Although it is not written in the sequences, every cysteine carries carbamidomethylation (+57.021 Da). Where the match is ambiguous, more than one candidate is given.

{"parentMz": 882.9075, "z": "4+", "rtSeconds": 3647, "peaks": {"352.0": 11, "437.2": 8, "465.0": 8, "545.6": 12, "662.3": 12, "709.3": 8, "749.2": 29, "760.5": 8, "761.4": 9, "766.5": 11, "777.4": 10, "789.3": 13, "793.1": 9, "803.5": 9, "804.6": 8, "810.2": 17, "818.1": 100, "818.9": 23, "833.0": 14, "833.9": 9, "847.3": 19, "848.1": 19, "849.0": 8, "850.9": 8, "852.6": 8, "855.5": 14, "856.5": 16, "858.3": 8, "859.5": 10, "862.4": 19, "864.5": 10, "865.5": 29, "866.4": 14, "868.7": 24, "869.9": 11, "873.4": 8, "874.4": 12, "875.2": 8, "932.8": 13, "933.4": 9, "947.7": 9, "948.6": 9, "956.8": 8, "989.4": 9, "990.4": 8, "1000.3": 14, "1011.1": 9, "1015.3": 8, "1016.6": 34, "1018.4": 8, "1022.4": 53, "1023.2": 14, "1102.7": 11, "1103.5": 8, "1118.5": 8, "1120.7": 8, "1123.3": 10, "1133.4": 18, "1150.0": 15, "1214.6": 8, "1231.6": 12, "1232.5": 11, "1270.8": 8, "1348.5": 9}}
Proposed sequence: MGYLPVQTVLEGDNM[Oxidation]ETPASSPQLSHDDTHSR (fairly high, 90%)
Modified residues: oxidation on M15
Chemical formula: C147H230N42O55S2
Error: +2.1 ppm
Bonds covered: 9 of 31
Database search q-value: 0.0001
Source protein: Dystrophin Dp71ab (Dmd, A0A023ZTV5)
Position in protein: 324-355
Protein's organism: Mus musculus
Fragment ions:
  818.1 y15++
  1022.4 y28+++
  1016.6 y28-H2O+++ or y28-NH3+++
  868.7 y16++
  862.4 a8+
  1133.4 y31+++
  932.8 y17++
  789.3 b7+
  1231.6 b11+ or b23++
  352.0 b3+
  1102.7 b10+
  989.4 b9+
  465.0 b4+
  873.4 b8-NH3+
  1103.5 b10+ isotope

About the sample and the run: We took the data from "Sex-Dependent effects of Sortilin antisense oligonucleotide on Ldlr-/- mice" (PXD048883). The analysed material came from Mus musculus. Conditions of this sample: material: aortic arch; genotype: Ldlr knockout; medium: high-fat diet; time: 15 weeks of treatment; treatment: control antisense oligonucleotide (ASO-CT). The digestion used trypsin. MS instrument: Orbitrap Fusion Lumos | fragmentation: CID. Fragment masses are of low resolution, good to about 0.5 m/z.